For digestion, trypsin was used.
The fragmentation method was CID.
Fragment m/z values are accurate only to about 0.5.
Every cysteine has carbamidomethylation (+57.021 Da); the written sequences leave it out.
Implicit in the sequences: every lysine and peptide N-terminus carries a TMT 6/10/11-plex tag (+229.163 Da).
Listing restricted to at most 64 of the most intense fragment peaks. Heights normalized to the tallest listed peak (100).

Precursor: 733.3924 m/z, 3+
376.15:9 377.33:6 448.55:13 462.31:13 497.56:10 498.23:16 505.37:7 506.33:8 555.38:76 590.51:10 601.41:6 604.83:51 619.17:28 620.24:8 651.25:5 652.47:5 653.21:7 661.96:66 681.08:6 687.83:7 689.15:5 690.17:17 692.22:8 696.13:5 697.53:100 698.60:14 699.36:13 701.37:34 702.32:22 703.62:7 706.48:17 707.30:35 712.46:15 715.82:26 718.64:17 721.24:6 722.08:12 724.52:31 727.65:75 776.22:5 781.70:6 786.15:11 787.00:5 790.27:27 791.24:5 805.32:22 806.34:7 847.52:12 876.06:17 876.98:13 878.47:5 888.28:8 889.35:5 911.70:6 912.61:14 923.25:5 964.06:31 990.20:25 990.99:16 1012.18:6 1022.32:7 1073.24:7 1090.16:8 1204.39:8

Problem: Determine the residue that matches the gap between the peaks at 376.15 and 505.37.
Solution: The gap amounts to 129.22; the matching residue is glutamate (E) at residue mass 129.04.

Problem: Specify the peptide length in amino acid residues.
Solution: It has 16 residues.

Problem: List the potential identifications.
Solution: {"VLIACHADVNAADNEK": "confident, 99%"}

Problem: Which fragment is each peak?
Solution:
y1 376.15
y2 505.37
y3 619.17
y5 805.32
y7 990.20
y9 1204.39
y11++ 707.30
b5 786.15
b6 923.25
b6++ 462.31
b7++ 497.56
b9++ 604.83
b10++ 661.96
b11++ 697.53
b13++ 790.27
b14++ 847.52
b3 or b8++ 555.38
precursor-H2O+++ 727.65
y3 isotope 620.24
y5 isotope 806.34

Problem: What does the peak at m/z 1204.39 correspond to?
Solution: The peak at m/z 1204.39 is the ion y9, which here means the last 9 residues (DVNAADNEK), charge 1+.

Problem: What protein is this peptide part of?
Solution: Ankyrin repeat domain 50 (Ankrd50, F7BE84), residues 960 to 975.

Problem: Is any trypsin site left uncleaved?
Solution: No, none.